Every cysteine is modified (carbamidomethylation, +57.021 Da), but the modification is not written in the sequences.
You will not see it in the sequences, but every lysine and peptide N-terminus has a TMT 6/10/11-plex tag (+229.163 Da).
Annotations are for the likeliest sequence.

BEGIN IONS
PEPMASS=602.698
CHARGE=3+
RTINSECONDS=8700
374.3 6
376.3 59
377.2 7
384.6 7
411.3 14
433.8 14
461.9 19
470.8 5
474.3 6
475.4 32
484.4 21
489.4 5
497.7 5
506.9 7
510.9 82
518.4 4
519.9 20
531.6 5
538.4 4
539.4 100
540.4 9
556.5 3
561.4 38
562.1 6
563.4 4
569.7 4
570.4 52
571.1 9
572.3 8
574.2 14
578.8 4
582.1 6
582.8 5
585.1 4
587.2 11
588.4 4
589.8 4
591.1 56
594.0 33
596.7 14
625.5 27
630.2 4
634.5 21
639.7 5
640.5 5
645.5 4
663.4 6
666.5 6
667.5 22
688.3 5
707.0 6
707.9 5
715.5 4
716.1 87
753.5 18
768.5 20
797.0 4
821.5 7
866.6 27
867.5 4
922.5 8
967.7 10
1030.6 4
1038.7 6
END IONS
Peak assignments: 376.3 = y1 +K; 539.4 = y2 +Y; 667.5 = y3 +Q; 768.5 = y4 +T; 470.8 = y6++ +TA; 640.5 = b4; 753.5 = b5 +I; 866.6 = b6 +I; 433.8 = b6++; 967.7 = b7 +T; 484.4 = b7++; 1038.7 = b8 +A; 519.9 = b8++; 570.4 = b9++ +T; 634.5 = b10++ +Q; 716.1 = b11++ +Y; 821.5 = y5-H2O; 922.5 = y6-H2O; 461.9 = y6-H2O++; 475.4 = b7-H2O++; 510.9 = b8-H2O++; 561.4 = b9-H2O++; 625.5 = b10-H2O++; 596.7 = p-H2O+++; 377.2 = y1 13C; 540.4 = y2 13C; 867.5 = b6 13C
Putative peptide: LAPEIITATQYK (99%)
Mods: only the fixed ones
Calculated monoisotopic mass: 1805.0704 Da
Explained intensity: 72%
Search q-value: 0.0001
Source protein: Inactive tyrosine-protein kinase PEAK1 (PEAK1, Q9H792)
Protein positions: 1577-1588
Organism: Homo sapiens

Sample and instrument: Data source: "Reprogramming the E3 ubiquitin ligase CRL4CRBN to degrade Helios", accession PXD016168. The sample was obtained from Homo sapiens. The digesting enzyme was trypsin. Instrument: Orbitrap Fusion Lumos (fragmentation by CID). MS2 resolution: low (0.5 m/z tolerance).